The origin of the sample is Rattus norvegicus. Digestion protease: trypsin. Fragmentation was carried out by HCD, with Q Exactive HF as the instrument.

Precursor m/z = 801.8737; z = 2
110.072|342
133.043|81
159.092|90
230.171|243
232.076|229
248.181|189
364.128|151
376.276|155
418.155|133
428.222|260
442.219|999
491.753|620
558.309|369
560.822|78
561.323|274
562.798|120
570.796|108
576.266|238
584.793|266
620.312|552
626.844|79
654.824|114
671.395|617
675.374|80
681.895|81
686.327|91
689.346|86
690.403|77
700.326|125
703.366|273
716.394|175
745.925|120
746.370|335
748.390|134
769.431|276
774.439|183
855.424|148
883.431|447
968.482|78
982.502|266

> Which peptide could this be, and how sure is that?
- [TMT6plex]-AC[Carbamidomethyl]DLGHVWAC[Carbamidomethyl]AN 0.99

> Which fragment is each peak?
* 110.072 = H immonium
* 133.043 = C(cam) immonium
* 159.092 = W immonium
* 230.171 = tag ion
* 232.076 = int AC[Carbamidomethyl]
* 364.128 = y3
* 418.155 = int WAC[Carbamidomethyl]
* 442.219 = b6²⁺
* 491.753 = b7²⁺
* 576.266 = b3
* 584.793 = b8²⁺
* 620.312 = b9²⁺
* 689.346 = b4
* 700.326 = b10²⁺
* 746.370 = b5
* 883.431 = b6
* 982.502 = b7

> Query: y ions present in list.
y3.

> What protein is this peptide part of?
Cytochrome c oxidase assembly factor 7 (Coa7, A6JYU7), residues 178 to 189.